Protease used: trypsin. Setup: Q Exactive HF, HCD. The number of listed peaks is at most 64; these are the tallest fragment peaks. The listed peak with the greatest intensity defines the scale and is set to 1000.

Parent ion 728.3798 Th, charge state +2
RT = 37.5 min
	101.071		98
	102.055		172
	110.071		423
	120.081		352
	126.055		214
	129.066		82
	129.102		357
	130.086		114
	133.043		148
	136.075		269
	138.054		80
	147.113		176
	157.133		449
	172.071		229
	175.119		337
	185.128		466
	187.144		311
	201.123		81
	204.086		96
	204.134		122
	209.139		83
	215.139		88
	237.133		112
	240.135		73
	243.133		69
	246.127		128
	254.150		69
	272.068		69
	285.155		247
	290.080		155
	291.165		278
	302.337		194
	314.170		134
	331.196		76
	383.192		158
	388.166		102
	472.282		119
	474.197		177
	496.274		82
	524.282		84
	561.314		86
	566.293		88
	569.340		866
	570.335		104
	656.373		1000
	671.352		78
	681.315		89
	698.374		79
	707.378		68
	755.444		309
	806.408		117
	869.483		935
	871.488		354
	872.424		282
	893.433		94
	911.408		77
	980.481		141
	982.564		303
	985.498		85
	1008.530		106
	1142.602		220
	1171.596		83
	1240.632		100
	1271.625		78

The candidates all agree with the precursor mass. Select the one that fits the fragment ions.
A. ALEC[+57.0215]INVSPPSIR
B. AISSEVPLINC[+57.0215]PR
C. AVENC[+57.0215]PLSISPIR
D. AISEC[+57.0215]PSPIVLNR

A = ALEC[+57.0215]INVSPPSIR.

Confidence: 0.90
Marked peaks: 102.06: imm. E, 133.04: imm. C(cam), 157.13: a2, 175.12: y1, 185.13: b2, 201.12: internal SI, 215.14: internal LE-CO, 243.13: internal LE, 272.07: internal EC[+57.0215]-H2O, 290.08: internal EC[+57.0215], 314.17: b3, 388.17: internal C[+57.0215]IN, 472.28: y4, 474.20: b4, 569.34: y5, 656.37: y6, 755.44: y7, 869.48: y8, 982.56: y9, 1142.60: y10, 1271.63: y11